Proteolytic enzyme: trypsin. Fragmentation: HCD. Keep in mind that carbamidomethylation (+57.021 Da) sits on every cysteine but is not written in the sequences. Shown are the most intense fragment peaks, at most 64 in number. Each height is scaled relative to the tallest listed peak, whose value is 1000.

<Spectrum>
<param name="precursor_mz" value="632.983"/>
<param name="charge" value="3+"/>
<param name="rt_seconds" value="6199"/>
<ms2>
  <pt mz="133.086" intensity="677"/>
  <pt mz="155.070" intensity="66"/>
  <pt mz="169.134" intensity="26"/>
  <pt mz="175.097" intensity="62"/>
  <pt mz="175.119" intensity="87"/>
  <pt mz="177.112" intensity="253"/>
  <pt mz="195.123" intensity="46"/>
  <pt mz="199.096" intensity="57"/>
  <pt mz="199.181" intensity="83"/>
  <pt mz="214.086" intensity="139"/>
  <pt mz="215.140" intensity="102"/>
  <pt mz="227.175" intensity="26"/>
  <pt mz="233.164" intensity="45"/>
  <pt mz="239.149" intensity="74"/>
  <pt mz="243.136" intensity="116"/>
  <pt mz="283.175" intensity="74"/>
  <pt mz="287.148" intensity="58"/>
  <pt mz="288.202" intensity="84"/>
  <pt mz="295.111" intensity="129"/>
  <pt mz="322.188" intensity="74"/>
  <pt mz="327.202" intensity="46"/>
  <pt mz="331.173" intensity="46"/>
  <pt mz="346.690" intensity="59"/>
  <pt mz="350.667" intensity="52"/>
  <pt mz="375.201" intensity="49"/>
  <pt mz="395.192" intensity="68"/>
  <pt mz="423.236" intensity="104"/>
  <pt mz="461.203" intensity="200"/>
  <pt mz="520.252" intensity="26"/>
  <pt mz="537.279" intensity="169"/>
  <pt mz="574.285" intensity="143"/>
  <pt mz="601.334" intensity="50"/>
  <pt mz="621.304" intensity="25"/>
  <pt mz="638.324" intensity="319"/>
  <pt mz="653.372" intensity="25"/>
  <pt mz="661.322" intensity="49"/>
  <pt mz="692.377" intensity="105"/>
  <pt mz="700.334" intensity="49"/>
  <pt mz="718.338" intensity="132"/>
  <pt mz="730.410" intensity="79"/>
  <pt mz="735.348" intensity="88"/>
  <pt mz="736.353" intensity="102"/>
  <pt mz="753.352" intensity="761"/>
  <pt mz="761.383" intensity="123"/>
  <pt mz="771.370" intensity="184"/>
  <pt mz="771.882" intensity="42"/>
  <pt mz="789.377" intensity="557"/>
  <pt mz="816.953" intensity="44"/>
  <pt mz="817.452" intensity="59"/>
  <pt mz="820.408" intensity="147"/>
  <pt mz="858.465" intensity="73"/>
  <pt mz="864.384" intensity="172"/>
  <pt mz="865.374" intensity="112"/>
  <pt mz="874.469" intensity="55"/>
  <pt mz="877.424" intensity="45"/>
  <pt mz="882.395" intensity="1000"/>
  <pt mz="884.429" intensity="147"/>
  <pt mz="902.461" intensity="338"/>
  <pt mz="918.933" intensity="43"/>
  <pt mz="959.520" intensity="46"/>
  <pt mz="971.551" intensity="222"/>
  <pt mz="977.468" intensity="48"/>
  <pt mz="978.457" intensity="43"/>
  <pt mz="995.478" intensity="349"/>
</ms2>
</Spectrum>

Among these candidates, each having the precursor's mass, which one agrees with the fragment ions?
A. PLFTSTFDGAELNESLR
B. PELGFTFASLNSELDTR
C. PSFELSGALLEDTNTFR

PSFELSGALLEDTNTFR, option C. Series b and y, matched ions: 2 for A, 1 for B and 14 for C.

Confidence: secure, 99%
Peaks accounted for: 882.395 y7, 753.352 y6, 789.377 b8, 995.478 y8, 902.461 b9, 638.324 y5, 461.203 b4, 771.370 b8-H2O, 864.384 y7-H2O, 537.279 y4, 574.285 b5, 718.338 b7, 761.383 a8, 243.136 int EL, 865.374 y7-NH3, 423.236 y3, 215.140 int EL-CO, 735.348 y6-H2O, 175.119 y1, 199.181 int LL-CO, 322.188 y2, 874.469 a9, 661.322 b6, 700.334 b7-H2O, 977.468 y8-H2O, 978.457 y8-NH3, 227.175 int LL, 520.252 y4-NH3, 621.304 y5-NH3